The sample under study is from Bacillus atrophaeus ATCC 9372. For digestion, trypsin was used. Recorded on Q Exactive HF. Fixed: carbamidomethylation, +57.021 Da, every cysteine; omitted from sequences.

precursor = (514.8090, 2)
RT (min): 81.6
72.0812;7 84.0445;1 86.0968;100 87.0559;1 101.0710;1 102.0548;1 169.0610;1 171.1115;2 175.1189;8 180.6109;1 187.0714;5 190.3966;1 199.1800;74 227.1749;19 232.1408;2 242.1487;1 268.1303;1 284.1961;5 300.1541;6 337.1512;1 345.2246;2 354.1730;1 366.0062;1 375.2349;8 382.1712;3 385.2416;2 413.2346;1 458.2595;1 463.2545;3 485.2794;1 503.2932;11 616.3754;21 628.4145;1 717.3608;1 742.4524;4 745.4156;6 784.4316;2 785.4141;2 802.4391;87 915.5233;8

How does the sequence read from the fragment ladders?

Charge 2+ and m/z 514.8090 put the neutral mass of the precursor at 1027.603 Da.

Stepping through the y ions from the C-terminus, beginning from water plus a proton (19.018):
y1 175.1189: +156.1011 = R
y3 375.2349: +200.1160 = a gap consistent with L/I + S, or T + V
y4 503.2932: +128.0583 = Q
y5 616.3754: +113.0822 = L/I
y6 745.4156: +129.0402 = E
y7 802.4391: +57.0235 = G
y8 915.5233: +113.0842 = L/I
From the end of the y ladder to the whole peptide (MH+): 113.09 = L/I

b ladder from the N-terminus, baseline proton = 1.007:
b2 227.1749: +226.1676 = a gap consistent with L/I + L/I
b3 284.1961: +57.0212 = G
b4 413.2346: +129.0385 = E

Together the steps give LLGELQ<gap 200.1160>R, with each open stretch written as its mass. L is written for L/I.

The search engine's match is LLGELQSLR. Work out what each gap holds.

SL accounts for the 200.1160 gap (calc. 200.116).
Its calculated mass is 1027.603 Da, and the precursor gives 1027.603.

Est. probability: 99%
Peak annotations:
84.0445 → immonium E-18
86.0968 → immonium L/I
101.0710 → immonium Q
102.0548 → immonium E
169.0610 → internal GE-18
171.1115 → internal LG
175.1189 → y1
187.0714 → internal GE
199.1800 → a2
227.1749 → b2
242.1487 → internal LQ
284.1961 → b3
300.1541 → internal LGE
375.2349 → y3
385.2416 → a4
413.2346 → b4
458.2595 → y8(2+)
485.2794 → y4-18
503.2932 → y4
616.3754 → y5
745.4156 → y6
784.4316 → y7-18
785.4141 → y7-17
802.4391 → y7
915.5233 → y8